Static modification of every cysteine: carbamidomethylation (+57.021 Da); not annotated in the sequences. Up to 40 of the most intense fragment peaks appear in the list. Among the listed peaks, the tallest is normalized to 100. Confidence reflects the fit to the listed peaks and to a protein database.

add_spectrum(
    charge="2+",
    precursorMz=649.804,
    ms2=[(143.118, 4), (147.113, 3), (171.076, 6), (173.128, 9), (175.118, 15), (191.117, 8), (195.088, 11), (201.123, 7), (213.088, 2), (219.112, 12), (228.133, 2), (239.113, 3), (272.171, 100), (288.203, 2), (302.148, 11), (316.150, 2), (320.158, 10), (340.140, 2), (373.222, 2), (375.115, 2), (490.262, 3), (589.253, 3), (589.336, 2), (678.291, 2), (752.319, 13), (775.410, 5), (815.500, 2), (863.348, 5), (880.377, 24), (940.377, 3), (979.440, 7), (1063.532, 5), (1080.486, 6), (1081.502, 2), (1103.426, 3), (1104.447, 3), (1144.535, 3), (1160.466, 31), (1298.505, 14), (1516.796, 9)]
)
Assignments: 175.118: y1; 272.171: y2; 589.253: y5; 752.319: y6; 880.377: y7; 979.440: y8; 1080.486: y9; 219.112: b2; 320.158: b3; 863.348: y7-17; 302.148: b3-18; 191.117: a2; 173.128: int TV-28; 201.123: int TV; 213.088: int DP; 228.133: int VQ
Likeliest peptide: FATVQYSDDPR (very high, 99%)
Formula: C57H83N15O20 | Calculated monoisotopic mass: 1297.5939 Da | Bonds covered: 7 of 10 | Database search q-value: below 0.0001 | Protein match: Collagen alpha-1(VII) chain (COL7A1, Q02388) | Residues: 79-89 | Taxon: Homo sapiens | Neutral mass: 1297.593 Da | Order taken from the database: F1-A2, S7-D9

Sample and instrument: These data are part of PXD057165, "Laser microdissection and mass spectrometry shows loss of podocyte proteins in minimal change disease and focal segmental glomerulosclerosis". Sample organism: Homo sapiens. The sample: material: kidney glomeruli (laser-microdissected, FFPE biopsy); clinical group: membranous nephropathy. Proteins were subjected to digestion with trypsin. Spectra were acquired on Q Exactive.